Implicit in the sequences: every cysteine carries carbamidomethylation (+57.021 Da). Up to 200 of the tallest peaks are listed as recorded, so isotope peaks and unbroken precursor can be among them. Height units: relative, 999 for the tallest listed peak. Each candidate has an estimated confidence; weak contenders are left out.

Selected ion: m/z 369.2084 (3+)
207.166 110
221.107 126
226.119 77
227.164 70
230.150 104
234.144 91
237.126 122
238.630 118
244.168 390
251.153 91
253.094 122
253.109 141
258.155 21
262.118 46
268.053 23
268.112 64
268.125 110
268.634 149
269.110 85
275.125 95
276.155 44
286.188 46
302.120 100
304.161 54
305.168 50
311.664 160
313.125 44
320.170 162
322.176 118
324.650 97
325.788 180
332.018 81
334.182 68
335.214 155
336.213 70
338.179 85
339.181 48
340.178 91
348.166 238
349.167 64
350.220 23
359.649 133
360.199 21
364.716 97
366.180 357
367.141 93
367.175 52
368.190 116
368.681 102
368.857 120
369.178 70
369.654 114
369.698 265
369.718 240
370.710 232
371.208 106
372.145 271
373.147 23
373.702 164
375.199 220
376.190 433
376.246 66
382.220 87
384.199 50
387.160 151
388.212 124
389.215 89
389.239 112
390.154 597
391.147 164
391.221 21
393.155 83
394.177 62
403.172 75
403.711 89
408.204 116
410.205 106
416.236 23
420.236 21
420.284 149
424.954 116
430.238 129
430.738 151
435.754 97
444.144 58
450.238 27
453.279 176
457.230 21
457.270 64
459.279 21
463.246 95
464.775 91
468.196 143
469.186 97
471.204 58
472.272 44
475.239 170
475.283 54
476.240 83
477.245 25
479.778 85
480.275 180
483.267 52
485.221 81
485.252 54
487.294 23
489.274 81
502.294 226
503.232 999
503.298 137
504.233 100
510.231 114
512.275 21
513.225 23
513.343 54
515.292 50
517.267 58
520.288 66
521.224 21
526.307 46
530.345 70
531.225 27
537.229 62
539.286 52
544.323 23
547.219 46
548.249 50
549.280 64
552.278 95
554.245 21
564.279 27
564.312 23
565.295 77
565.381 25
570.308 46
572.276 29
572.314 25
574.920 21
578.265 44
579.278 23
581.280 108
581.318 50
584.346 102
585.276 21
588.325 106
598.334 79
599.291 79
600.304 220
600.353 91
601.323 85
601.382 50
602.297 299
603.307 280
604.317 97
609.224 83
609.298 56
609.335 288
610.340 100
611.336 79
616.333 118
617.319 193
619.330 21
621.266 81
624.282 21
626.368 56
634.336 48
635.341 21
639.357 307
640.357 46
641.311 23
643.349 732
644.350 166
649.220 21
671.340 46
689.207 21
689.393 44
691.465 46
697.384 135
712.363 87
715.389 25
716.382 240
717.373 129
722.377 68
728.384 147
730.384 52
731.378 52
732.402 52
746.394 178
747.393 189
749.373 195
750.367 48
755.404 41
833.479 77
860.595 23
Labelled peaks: 244.17 [y2], 305.17 [y5++], 366.18 [b6-H2O++], 373.70 [y6++], 430.24 [y7++], 472.27 [y4], 479.78 [y8++], 609.34 [y5], 610.34 [y5 iso1], 616.33 [b5-H2O], 728.38 [y6-H2O], 746.39 [y6], 749.37 [b6]
Rank 1: FVIHHDIPK, probability 90%
Modifications: none
Theoretical neutral mass: 1104.6080 Da
Mass error: -4.2 ppm
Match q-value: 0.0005
Observed mass: 1104.603 Da

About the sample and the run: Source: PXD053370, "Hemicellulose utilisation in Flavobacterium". The sample under study is from Flavobacterium sp. F52. The peptides come from proteins digested with trypsin. Instrument | Orbitrap Fusion.